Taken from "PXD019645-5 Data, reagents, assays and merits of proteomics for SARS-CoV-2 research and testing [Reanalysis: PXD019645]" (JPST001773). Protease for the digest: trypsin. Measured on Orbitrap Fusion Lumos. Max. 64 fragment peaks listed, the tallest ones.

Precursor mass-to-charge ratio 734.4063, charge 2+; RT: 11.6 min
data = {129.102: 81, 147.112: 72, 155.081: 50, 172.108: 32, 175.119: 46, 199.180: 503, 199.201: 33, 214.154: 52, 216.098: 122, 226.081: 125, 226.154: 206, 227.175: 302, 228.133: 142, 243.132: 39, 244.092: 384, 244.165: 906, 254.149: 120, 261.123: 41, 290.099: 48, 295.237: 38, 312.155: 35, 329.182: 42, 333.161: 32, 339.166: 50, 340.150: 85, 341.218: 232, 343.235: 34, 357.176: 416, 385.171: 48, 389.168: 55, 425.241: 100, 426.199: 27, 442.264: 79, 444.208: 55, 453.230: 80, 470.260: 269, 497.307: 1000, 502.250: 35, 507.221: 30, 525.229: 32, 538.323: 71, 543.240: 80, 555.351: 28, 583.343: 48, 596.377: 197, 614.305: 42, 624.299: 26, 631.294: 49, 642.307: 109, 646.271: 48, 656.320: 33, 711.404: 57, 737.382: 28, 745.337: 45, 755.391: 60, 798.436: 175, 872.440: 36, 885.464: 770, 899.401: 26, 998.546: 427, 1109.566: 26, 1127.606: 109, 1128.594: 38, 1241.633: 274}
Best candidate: ILNELSSDVPGVPK
Estimated confidence: very high
Also possible: none
PTMs: none; Elemental formula: C65H110N16O22; Calculated monoisotopic mass: 1466.7981 Da; Precursor error: -0.0 ppm; Bond coverage: 11 of 13; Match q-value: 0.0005; Observed mass: 1466.798 Da; Residues whose order the peaks leave open: P10-G11
Marked peaks:
y1-H2O: 129.102
y1: 147.112
int. PG: 155.081
a2: 199.180
int. NE-CO: 216.098
int. NE-H2O: 226.081
y2-H2O: 226.154
b2: 227.175
int. LN: 228.133
int. EL: 243.132
int. NE: 244.092
y2: 244.165
int. VPG: 254.149
int. SSD: 290.099
int. DVP: 312.155
int. LNE-H2O: 339.166
b3: 341.218
y3: 343.235
int. LNE: 357.176
int. SSDV: 389.168
a4: 442.264
int. NELS: 444.208
b4-NH3: 453.230
b4: 470.260
y5: 497.307
a5: 555.351
b5: 583.343
y6: 596.377
y7: 711.404
y8: 798.436
b8: 872.440
y9: 885.464
y10: 998.546
y11: 1127.606
y12: 1241.633